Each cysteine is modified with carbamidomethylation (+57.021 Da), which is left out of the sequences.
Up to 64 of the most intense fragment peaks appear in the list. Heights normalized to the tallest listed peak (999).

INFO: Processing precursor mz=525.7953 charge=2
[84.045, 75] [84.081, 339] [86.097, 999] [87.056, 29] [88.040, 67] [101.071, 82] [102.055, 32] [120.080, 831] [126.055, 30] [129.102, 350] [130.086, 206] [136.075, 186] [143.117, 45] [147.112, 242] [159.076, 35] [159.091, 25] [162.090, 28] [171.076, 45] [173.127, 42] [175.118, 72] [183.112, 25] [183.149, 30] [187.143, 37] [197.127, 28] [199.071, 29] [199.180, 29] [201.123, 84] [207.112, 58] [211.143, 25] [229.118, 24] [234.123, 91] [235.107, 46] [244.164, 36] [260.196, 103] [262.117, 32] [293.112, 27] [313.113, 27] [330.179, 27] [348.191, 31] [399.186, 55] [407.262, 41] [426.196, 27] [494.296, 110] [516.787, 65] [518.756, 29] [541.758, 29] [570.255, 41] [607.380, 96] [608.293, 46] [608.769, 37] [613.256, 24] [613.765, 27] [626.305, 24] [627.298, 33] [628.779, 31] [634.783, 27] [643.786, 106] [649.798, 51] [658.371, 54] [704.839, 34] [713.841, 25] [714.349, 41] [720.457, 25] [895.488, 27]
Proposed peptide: QSDIISFLK
Posterior probability: 0.99
Modifications: none | Precursor mass error: +0.3 ppm | Share of listed intensity explained: 73% | Bonds covered: 6 of 8 | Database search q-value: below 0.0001 | Observed mass: 1049.576 Da | Residues whose order the peaks leave open: Q1-D3
What each peak is:
  84.05 immonium Q-NH3
  84.08 immonium K-NH3
  86.10 immonium L/I
  88.04 immonium D
  101.07 a1
  120.08 immonium F
  129.10 y1-H2O
  130.09 y1-NH3
  147.11 y1
  173.13 internal IS-CO
  183.11 internal IS-H2O
  199.07 b2-NH3
  201.12 internal IS
  207.11 internal SF-CO
  229.12 internal DI
  235.11 internal SF
  260.20 y2
  313.11 b3-H2O
  330.18 internal ISF-H2O
  348.19 internal ISF
  407.26 y3
  426.20 b4-H2O
  494.30 y4
  516.79 precursor-H2O^2+
  607.38 y5
  626.31 b6-H2O
  627.30 b6-NH3
  720.46 y6

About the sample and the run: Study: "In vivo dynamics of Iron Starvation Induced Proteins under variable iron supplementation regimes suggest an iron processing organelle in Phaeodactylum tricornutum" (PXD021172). Taxonomy: Phaeodactylum tricornutum. Experimental condition: material: cells. Cleavage enzyme: trypsin. Instrument: Q Exactive Plus.